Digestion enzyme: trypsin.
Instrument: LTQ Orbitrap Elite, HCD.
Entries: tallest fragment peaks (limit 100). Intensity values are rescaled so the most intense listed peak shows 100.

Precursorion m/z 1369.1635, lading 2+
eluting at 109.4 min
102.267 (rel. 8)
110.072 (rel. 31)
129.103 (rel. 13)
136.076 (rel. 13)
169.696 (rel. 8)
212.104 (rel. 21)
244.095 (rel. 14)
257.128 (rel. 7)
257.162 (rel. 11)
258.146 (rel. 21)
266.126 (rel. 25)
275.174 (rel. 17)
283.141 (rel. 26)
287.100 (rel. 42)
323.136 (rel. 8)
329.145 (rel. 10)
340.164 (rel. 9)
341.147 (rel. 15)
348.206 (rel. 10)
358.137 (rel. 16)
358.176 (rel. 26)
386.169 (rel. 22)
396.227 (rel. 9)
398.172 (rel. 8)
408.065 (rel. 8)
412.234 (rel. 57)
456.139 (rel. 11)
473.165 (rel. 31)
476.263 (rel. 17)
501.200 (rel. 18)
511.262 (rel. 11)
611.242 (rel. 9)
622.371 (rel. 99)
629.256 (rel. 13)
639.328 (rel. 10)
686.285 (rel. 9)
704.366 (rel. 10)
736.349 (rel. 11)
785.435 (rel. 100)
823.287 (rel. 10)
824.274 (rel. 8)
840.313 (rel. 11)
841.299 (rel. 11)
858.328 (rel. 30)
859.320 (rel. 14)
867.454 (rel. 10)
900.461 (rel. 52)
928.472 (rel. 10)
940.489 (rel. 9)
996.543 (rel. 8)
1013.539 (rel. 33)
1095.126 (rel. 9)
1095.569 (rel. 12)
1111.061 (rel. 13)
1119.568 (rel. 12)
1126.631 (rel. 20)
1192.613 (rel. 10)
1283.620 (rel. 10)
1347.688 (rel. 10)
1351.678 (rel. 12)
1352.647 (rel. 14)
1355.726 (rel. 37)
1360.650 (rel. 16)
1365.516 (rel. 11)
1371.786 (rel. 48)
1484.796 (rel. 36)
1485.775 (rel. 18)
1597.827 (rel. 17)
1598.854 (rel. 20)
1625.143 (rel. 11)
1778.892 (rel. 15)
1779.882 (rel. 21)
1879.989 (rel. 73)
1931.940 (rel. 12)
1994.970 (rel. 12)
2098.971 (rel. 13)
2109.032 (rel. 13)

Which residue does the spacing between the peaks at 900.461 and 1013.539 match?
Gap: 113.078 | Match: leucine or isoleucine (L/I) | Residue mass: 113.084

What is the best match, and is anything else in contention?
GDNVDQNDPNALETQLIDYPLHQK
Match probability: 0.99

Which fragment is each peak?
ion	m/z
Imm-H	110.072
y1-H2O	129.103
Imm-Y	136.076
internal PN	212.104
internal DQ	244.095
y2-H2O	257.162
y2-NH3	258.146
internal HQ	266.126
y2	275.174
internal PNA	283.141
b3	287.100
internal DNV	329.145
internal PLH	348.206
internal DQN	358.137
a4	358.176
b4	386.169
internal PNAL	396.227
internal DPNA	398.172
y3	412.234
internal DQND	473.165
internal PLHQ	476.263
b5	501.200
b6-H2O	611.242
y5	622.371
b6	629.256
y6	785.435
b8-H2O	840.313
b8-NH3	841.299
b8	858.328
y7	900.461
y16 2+	940.489
y8	1013.539
y9	1126.631
y11	1355.726
precursor-NH3 2+	1360.650
y12	1484.796
y16	1879.989

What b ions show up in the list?
b3, b4, b5, b6 and b8.

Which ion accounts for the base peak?
m/z 785.435 is assigned as y6, that is, the last 6 residues (YPLHQK), charge 1+.

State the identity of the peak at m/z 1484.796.
The identity of the m/z 1484.796 peak is y12: the last 12 residues (ETQLIDYPLHQK), charge 1+.

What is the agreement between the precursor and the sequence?
The calculated m/z is 1369.1568, so the error is +4.9 ppm.